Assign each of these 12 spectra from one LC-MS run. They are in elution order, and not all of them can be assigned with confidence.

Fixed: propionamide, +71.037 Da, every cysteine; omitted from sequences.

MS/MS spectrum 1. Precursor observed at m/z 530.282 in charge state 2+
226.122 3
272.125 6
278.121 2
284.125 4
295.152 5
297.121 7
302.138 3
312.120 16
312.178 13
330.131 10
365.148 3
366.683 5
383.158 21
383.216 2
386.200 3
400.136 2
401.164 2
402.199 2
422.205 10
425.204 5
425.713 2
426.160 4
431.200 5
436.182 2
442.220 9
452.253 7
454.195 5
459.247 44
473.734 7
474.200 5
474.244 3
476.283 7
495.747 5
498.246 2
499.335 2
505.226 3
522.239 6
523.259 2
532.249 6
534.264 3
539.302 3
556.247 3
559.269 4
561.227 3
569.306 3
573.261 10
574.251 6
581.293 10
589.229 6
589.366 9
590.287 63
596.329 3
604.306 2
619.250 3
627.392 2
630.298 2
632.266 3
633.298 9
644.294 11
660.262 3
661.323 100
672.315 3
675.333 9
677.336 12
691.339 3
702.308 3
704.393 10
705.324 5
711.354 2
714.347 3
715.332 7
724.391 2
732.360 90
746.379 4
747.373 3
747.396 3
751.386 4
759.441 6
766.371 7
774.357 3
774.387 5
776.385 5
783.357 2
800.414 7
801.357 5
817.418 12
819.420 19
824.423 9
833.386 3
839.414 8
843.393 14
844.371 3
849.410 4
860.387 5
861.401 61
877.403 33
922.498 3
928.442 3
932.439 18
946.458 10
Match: no peptide assigned
Part of the spectrum fits: EAEAAMFHR (2+, m/z 531.25): y2+ 312.178, b3+ 330.131, b4+ 401.164, y3+ 459.247, y4+ 590.287, y5+ 661.323, y6+ 732.360, y7+ 861.401, y8+ 932.439

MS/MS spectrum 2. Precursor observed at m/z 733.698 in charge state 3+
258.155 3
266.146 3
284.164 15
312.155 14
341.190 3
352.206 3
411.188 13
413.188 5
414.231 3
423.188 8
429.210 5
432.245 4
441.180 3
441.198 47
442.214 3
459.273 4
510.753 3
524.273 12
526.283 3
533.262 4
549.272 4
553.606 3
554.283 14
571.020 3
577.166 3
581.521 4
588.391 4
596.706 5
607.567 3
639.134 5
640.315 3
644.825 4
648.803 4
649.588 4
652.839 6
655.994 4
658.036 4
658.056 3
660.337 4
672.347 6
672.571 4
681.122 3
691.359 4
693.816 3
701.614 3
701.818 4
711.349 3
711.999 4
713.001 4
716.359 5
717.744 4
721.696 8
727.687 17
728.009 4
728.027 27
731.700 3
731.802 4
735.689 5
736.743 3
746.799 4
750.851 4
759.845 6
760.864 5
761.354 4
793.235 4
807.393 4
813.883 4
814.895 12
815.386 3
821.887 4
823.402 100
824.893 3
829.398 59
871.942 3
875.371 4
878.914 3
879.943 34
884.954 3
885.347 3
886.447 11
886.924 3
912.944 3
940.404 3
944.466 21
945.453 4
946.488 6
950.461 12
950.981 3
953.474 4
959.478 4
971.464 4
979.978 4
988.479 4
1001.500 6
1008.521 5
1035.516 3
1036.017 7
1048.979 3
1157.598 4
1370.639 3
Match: unidentified

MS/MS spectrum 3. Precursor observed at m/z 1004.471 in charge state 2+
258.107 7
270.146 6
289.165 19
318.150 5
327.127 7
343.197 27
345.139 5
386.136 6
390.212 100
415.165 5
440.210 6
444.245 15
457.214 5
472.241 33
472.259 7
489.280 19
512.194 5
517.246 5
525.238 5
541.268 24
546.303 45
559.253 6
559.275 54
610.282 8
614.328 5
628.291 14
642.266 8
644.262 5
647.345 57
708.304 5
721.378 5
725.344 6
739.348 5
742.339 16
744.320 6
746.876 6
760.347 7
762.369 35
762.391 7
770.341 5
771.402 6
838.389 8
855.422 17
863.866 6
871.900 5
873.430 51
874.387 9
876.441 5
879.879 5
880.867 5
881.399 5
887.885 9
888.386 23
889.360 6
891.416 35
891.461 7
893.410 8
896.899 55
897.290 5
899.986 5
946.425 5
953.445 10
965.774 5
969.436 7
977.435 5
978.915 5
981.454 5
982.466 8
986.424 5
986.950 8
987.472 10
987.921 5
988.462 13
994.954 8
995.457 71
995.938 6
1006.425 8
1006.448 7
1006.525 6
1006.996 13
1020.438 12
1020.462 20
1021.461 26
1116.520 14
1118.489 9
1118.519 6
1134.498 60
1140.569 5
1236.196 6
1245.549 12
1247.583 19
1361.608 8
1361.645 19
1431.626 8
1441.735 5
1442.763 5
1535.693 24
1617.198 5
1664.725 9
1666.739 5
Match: no reliable match
Part of the spectrum fits: TIQESSNLNEEDTGVTNR (2+, m/z 1003.97): b3+ 343.197, y3+ 390.212, b4+ 472.241, y4+ 489.280, y5+ 546.303, b5+ 559.275, y6+ 647.345, b7+ 760.347, y7+ 762.369, b8+ 873.430, y8+ 891.416, b9+ 987.472, y9+ 1020.462, b10+ 1116.520, y10+ 1134.498, y11+ 1247.583, y14+ 1535.693, y15+ 1664.725

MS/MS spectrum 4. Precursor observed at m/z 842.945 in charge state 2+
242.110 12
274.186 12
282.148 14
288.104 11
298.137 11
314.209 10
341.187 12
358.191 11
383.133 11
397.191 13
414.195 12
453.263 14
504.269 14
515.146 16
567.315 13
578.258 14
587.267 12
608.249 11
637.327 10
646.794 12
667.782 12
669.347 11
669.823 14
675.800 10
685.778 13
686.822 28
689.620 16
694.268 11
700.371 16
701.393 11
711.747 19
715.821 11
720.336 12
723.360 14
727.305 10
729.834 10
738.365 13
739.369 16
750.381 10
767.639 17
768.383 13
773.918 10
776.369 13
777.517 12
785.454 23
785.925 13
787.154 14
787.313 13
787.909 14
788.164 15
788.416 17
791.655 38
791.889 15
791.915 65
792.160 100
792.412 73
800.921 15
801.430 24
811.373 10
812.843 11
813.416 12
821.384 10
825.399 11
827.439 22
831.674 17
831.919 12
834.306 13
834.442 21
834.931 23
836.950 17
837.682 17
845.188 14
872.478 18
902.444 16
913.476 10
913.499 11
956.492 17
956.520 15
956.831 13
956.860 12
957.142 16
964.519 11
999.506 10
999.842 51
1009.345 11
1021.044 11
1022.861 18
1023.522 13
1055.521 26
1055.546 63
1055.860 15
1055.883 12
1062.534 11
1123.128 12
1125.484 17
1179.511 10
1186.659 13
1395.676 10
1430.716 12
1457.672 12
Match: not identified

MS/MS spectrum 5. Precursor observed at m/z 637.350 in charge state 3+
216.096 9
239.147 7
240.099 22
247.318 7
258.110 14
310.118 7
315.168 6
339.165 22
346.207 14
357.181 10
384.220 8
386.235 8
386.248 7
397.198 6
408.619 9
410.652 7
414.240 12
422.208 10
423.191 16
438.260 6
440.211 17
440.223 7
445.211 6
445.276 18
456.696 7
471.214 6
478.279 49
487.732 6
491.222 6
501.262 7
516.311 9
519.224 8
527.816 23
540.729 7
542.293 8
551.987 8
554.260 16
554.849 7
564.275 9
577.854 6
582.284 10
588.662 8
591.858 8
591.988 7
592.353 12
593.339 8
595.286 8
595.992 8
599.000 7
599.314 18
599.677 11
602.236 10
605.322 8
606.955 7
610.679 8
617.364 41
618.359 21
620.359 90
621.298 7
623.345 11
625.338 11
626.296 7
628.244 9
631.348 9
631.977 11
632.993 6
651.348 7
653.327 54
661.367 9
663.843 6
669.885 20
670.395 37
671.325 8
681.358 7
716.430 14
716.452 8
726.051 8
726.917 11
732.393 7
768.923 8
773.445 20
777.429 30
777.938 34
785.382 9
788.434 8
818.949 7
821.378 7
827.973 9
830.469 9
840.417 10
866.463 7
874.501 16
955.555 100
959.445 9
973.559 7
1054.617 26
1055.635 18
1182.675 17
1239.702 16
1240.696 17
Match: unknown

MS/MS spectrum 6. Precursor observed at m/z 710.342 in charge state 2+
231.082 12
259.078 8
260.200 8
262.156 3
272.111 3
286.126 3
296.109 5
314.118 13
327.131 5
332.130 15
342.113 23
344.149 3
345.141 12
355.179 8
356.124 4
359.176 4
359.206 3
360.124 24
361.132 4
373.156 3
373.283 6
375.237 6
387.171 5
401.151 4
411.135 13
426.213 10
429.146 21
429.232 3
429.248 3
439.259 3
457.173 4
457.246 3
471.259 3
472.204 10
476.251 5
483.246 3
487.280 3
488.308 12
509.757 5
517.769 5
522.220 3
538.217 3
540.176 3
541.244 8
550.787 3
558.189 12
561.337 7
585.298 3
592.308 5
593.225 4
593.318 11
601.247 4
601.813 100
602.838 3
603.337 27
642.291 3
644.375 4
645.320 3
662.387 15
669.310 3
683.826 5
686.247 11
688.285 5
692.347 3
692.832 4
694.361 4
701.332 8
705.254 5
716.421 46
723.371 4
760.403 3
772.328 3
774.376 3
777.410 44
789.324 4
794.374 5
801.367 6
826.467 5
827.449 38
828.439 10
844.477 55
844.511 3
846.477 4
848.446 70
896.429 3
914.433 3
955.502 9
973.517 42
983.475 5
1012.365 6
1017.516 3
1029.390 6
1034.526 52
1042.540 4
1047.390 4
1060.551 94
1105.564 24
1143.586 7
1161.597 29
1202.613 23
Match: none found
Part of the spectrum fits: AFPAWADTSVLSR (2+, m/z 710.87): y3+ 375.237, y5+ 561.337, y6+ 662.387, y7+ 777.410, y8+ 848.446, y9+ 1034.526, y10+ 1105.564, y11+ 1202.613

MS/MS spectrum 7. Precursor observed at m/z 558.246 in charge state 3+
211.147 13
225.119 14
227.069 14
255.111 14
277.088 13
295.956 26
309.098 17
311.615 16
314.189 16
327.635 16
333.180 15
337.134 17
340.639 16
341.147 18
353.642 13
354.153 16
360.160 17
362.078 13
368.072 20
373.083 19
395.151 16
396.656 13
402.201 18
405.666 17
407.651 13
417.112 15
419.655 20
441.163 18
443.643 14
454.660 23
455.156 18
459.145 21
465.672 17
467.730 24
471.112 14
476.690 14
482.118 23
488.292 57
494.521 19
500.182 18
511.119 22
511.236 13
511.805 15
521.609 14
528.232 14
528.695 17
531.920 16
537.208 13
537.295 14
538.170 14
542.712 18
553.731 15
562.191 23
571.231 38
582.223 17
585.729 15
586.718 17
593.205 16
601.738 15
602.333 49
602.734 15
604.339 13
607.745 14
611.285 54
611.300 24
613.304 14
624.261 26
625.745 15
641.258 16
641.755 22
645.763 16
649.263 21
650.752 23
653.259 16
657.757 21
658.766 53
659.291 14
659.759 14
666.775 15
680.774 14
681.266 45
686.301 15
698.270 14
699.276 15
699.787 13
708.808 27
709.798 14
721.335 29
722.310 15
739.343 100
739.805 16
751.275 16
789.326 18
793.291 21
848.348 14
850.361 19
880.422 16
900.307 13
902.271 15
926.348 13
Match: not identified

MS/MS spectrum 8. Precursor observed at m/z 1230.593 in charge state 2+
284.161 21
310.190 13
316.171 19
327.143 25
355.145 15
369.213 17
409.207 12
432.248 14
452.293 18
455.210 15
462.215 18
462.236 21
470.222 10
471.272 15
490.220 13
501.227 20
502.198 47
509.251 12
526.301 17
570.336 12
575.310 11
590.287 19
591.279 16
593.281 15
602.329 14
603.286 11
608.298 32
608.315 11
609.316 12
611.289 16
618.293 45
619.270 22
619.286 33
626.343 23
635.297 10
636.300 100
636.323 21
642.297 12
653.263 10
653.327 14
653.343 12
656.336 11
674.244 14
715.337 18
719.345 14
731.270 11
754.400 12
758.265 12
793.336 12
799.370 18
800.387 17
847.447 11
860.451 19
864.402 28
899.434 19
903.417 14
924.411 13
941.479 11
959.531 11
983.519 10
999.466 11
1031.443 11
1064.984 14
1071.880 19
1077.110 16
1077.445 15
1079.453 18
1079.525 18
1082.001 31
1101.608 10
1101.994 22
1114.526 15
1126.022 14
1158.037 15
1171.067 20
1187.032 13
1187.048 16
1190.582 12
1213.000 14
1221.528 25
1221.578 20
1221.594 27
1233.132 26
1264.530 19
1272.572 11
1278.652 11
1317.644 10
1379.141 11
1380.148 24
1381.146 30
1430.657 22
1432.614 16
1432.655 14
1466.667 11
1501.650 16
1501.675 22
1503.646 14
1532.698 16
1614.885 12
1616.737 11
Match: QTYSGVPIIAANMDTVGTFEM(+15.99)AK
Confidence: 90%
Fragment assignments: {"y7+": 799.370, "y9+": 999.466, "y10+": 1114.526, "y13+": 1430.657, "y14+": 1501.675, "b6+": 636.300, "b9+": 959.531, "b11+": 1101.608, "y22-NH3++": 1158.037, "b6-H2O+": 618.293, "b6-NH3+": 619.270, "b7-H2O+": 715.337, "p-H2O++": 1221.594}

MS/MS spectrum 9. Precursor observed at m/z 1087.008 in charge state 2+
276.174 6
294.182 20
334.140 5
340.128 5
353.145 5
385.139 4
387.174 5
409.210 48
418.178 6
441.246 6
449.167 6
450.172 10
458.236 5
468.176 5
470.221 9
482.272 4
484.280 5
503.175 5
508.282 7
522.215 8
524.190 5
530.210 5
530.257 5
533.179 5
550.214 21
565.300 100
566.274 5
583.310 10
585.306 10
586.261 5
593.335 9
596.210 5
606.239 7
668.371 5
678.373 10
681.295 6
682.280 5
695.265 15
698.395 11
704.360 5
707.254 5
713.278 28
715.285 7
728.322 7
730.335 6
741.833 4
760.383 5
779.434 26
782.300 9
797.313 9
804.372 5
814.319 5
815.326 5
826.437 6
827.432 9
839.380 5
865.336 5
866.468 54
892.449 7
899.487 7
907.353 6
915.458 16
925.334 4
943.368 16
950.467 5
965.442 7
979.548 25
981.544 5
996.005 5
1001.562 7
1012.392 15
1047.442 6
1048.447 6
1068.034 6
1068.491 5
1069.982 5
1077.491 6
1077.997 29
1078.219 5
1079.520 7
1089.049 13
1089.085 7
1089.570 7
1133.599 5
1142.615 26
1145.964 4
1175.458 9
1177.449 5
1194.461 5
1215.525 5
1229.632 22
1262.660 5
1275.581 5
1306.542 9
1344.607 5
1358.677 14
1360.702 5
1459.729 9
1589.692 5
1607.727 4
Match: unidentified
Part of the spectrum fits: FADDTYTESYISTIGVDFK (2+, m/z 1086.50): y2+ 294.182, b3+ 334.140, y3+ 409.210, b4+ 449.167, b5+ 550.214, y5+ 565.300, b6+ 713.278, y7+ 779.434, y8+ 866.468, b8+ 943.368, y9+ 979.548, y10+ 1142.615, b11+ 1306.542, y12+ 1358.677, y13+ 1459.729

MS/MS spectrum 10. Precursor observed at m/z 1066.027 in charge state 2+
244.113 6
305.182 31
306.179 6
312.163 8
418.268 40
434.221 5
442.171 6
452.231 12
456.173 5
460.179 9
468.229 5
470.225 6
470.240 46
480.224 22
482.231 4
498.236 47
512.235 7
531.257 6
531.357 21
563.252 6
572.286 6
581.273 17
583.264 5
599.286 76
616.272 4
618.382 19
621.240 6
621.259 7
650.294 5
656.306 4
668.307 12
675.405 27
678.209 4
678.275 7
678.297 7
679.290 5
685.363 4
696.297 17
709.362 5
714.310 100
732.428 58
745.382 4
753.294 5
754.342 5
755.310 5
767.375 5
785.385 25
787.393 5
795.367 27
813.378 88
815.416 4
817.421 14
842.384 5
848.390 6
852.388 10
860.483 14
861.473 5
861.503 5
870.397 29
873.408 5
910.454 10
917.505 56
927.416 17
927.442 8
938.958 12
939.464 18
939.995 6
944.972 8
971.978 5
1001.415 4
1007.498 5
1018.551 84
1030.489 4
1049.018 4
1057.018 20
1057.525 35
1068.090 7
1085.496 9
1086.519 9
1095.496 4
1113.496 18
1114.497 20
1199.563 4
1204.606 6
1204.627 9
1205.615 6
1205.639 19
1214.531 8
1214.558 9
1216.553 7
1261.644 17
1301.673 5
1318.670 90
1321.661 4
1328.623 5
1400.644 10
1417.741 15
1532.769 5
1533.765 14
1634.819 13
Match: QTWRPGQPPAMTAKTMSSR
Confidence: 30%
Fragment assignments: {"y4+": 480.224, "y5+": 581.273, "y6+": 709.362, "b4+": 572.286, "y5-H2O+": 563.252, "y9-NH3++": 498.236, "b14-H2O+": 1532.769, "b14-NH3+": 1533.765, "b14-NH3++": 767.375, "b15-NH3+": 1634.819, "b15-H2O++": 817.421, "p-H2O++": 1057.018, "p-NH3++": 1057.525}

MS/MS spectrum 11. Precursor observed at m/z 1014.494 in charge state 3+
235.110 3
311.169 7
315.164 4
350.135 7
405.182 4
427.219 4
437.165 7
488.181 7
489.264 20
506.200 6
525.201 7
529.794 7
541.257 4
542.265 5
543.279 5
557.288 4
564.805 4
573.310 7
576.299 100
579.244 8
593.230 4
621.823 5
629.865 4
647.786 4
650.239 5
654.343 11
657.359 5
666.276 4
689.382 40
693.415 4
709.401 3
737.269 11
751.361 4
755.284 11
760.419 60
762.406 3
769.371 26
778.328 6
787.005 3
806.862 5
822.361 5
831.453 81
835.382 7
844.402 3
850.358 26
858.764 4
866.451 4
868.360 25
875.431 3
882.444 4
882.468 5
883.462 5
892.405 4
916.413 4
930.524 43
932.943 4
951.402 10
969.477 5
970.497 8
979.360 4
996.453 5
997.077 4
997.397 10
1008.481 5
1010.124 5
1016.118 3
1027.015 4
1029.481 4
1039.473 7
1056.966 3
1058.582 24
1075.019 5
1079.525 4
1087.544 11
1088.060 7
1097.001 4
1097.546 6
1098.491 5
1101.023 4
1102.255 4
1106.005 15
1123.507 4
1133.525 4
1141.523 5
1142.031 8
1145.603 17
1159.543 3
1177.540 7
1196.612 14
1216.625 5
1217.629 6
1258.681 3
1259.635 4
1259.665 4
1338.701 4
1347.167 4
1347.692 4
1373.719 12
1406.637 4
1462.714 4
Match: unknown

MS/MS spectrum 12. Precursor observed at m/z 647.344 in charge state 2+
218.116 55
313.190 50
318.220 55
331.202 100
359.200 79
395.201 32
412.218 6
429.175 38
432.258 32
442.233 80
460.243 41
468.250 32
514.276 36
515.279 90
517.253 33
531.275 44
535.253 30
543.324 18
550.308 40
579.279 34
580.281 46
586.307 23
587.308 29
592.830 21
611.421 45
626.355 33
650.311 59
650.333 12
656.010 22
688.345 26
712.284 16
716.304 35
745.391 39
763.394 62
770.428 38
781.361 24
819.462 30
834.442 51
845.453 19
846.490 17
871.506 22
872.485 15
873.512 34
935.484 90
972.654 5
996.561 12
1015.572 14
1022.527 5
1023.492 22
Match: unassigned

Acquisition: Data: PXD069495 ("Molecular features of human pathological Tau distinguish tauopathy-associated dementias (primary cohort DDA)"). The sample derives from Homo sapiens. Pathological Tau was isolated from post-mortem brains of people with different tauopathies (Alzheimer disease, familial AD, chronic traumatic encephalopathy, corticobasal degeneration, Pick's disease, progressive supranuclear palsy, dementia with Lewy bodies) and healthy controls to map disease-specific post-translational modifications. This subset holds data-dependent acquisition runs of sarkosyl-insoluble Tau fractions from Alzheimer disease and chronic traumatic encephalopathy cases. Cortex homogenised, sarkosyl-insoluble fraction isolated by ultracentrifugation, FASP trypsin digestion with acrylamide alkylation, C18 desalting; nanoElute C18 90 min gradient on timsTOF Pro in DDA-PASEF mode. Sample conditions: material: cerebral cortex; clinical group: chronic traumatic encephalopathy; extract: sarkosyl-insoluble fraction. The digesting enzyme was trypsin. Instrument: timsTOF Pro.